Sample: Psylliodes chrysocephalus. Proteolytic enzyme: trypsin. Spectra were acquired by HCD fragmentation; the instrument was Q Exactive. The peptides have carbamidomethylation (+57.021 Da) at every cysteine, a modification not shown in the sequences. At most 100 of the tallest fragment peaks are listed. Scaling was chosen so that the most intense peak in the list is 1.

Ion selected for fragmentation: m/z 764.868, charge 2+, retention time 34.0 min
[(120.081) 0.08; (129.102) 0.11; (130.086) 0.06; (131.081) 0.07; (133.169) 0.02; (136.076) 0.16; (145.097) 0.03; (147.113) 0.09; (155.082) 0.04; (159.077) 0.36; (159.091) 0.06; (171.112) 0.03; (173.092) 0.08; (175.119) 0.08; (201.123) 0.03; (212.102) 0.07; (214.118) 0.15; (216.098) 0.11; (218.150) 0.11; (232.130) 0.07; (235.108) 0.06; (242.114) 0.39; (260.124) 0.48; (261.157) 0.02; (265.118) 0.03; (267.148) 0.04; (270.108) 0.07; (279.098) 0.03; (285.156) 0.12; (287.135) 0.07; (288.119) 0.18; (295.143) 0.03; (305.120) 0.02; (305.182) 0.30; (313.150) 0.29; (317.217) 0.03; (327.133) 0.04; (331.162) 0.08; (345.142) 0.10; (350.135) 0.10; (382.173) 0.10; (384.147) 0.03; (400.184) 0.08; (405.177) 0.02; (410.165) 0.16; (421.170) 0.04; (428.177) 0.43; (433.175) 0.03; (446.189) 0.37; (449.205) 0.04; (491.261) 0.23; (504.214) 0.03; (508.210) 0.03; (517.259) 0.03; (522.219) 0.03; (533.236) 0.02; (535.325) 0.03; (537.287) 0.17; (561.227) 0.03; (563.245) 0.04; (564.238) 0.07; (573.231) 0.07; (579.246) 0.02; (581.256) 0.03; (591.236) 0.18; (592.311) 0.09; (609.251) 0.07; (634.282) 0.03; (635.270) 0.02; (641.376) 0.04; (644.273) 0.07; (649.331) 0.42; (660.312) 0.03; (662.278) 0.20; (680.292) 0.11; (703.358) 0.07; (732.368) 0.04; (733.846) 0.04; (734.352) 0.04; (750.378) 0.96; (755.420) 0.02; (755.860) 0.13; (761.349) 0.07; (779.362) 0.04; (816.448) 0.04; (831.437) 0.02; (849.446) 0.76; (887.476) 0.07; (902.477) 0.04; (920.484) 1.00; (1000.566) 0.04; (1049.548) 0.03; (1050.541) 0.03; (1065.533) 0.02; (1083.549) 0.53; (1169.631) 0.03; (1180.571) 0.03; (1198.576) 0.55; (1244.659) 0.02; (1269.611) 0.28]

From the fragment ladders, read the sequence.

The precursor appears at m/z 764.868 with charge 2+; its neutral mass is 1527.721 Da.

Here is the y series, read from the C-terminus and starting from water plus a proton (19.018):
y1 147.113: +128.095 = K
y2 218.150: +71.037 = A
y3 305.182: +87.032 = S
y4 491.261: +186.079 = W
y5 592.311: +101.050 = T
y6 649.331: +57.020 = G
y7 750.378: +101.047 = T
y8 849.446: +99.068 = V
y9 920.484: +71.038 = A
y10 1083.549: +163.065 = Y
y11 1198.576: +115.027 = D
y12 1269.611: +71.035 = A
Last y -> MH+ (whole peptide): 259.12 = a gap that may be C(+57.02) + V, or K + M, or M + Q (this step gives no order)

In the b series, reading runs from the N-terminus and begins at a proton (1.007):
b2 159.077: +158.070 = a gap that may be A + S, or G + T (this step gives no order)
b3 260.124: +101.047 = T
b4 331.162: +71.038 = A
b5 446.189: +115.027 = D
b6 609.251: +163.062 = Y
b7 680.292: +71.041 = A
b8 779.362: +99.070 = V

These steps get as far as [158.070]TADYAVTGTWSAK, leaving the gaps open.

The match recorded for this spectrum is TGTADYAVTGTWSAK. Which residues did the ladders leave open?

Gap 158.070 -> TG (158.069)
Whole peptide: calculated 1527.721 Da, measured 1527.721.

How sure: 0.99
Fragment ions: 129.102 (y1-H2O), 130.086 (y1-NH3), 131.081 (a2), 136.076 (imm. Y), 145.097 (internal TA-CO), 147.113 (y1), 155.082 (internal TA-H2O), 159.077 (b2), 159.091 (imm. W), 171.112 (internal AV), 173.092 (internal TA), 201.123 (y2-NH3), 218.150 (y2), 232.130 (a3), 235.108 (internal YA), 242.114 (b3-H2O), 260.124 (b3), 270.108 (internal TAD-H2O), 279.098 (internal DY), 288.119 (internal TAD), 305.182 (y3), 313.150 (b4-H2O), 331.162 (b4), 345.142 (internal GTAD), 350.135 (internal ADY), 421.170 (internal ADYA), 428.177 (b5-H2O), 446.189 (b5), 449.205 (internal DYAV), 491.261 (y4), 581.256 (a6), 591.236 (b6-H2O), 592.311 (y5), 609.251 (b6), 649.331 (y6), 662.278 (b7-H2O), 680.292 (b7), 732.368 (y7-H2O), 750.378 (y7), 755.860 (prec-H2O++), 761.349 (b8-H2O), 779.362 (b8), 831.437 (y8-H2O), 849.446 (y8), 902.477 (y9-H2O), 920.484 (y9), 1065.533 (y10-H2O), 1083.549 (y10), 1180.571 (y11-H2O), 1198.576 (y11), 1269.611 (y12)